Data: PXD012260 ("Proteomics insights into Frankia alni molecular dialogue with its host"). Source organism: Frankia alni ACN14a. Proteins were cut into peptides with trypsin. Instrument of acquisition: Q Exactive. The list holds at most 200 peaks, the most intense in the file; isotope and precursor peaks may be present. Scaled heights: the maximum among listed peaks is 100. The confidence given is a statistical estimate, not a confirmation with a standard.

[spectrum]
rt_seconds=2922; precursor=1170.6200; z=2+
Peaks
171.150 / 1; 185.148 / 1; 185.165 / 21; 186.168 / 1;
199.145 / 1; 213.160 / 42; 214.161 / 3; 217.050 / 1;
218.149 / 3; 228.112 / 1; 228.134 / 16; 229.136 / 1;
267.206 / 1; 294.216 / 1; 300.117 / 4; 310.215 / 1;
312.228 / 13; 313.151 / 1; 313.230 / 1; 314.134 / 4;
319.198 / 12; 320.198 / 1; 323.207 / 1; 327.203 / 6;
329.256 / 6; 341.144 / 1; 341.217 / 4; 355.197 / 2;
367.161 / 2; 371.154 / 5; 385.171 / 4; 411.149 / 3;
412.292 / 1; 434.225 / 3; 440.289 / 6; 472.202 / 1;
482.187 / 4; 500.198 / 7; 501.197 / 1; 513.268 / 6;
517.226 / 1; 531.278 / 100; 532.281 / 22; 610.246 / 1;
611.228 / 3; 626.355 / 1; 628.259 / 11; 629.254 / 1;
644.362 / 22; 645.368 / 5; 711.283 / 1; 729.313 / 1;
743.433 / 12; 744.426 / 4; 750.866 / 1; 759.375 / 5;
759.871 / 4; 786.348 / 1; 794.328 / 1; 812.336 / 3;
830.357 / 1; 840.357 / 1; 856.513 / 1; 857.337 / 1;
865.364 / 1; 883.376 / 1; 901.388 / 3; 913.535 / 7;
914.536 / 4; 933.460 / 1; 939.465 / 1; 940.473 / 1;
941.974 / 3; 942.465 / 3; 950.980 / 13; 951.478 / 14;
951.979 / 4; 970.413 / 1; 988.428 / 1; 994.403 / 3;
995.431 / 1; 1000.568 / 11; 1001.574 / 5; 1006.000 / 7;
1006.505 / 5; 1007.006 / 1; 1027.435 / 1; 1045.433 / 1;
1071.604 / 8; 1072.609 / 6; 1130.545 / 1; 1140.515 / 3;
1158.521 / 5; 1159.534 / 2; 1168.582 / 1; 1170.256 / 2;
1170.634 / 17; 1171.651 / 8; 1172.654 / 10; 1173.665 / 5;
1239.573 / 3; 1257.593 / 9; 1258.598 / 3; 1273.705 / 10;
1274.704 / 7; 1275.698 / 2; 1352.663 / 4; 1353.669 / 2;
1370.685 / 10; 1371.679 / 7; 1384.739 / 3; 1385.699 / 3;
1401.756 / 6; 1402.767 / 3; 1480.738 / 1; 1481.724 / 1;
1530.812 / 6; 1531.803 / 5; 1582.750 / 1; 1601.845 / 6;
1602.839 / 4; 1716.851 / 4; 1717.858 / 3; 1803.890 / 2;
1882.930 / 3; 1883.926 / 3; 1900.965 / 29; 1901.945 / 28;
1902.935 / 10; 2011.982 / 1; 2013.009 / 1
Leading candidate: IVVQPSDAEQTTASGIVIPDTAK, probability 99%
Modifications: none; Chemical formula: C101H170N26O37; Mass error: +1.5 ppm; From protein: Co-chaperonin GroES (groS, Q0RRM0); Measured neutral mass: 2339.225 Da
Interpreted peaks: 531.28 [y5] | 213.16 [b2] | 1900.97 [y19] | 644.36 [y6] | 532.28 [y5 isotope] | 185.17 [a2] | 228.13 [VQ internal] | 951.48 [y19(2+) isotope] | 950.98 [y19(2+)] | 312.23 [b3] | 319.20 [y3] | 743.43 [y7] | 1000.57 [y10] | 628.26 [PSDAEQ internal] | 1172.65 [y12] | 1273.71 [y13] | 1071.60 [y11] | 913.54 [y9] | 500.20 [PSDAE internal] | 1006.00 [y20-H2O(2+)] | 1274.70 [y13 isotope] | 1401.76 [y14] | 1530.81 [y15] | 513.27 [y5-H2O] | 1072.61 [y11 isotope] | 1601.85 [y16] | 440.29 [b4] | 327.20 [VVQ internal] | 645.37 [y6 isotope] | 1006.51 [y20-H2O(2+) isotope] | 371.15 [PSDA internal] | 1001.57 [y10 isotope] | 1531.80 [y15 isotope] | 1173.67 [y12 isotope] | 951.98 [y19(2+) 2nd isotope] | 1602.84 [y16 isotope] | 300.12 [PSD internal] | 314.13 [PDT internal] | 1716.85 [y17] | 385.17 [PDTA internal] | 914.54 [y9 isotope] | 214.16 [b2 isotope] | 941.97 [y19-H2O(2+)] | 1402.77 [y14 isotope] | 218.15 [y2] | 434.23 [y4] | 1883.93 [y19-H2O isotope] | 1882.93 [y19-H2O] | 1717.86 [y17 isotope] | 1384.74 [y14-NH3] | 1803.89 [y18] | 1275.70 [y13 2nd isotope] | 2011.98 [y20-NH3] | 1007.01 [y20-H2O(2+) 2nd isotope] | 412.29 [a4] | 186.17 [a2 isotope] | 856.51 [y8] | 229.14 [VQ internal isotope] | 320.20 [y3 isotope] | 313.23 [b3 isotope] | 1168.58 [b11] | 294.22 [b3-H2O] | 626.36 [y6-H2O] | 310.22 [VIP internal] | 199.15 [VV internal] | 171.15 [VV-CO internal] | 313.15 [QPS internal]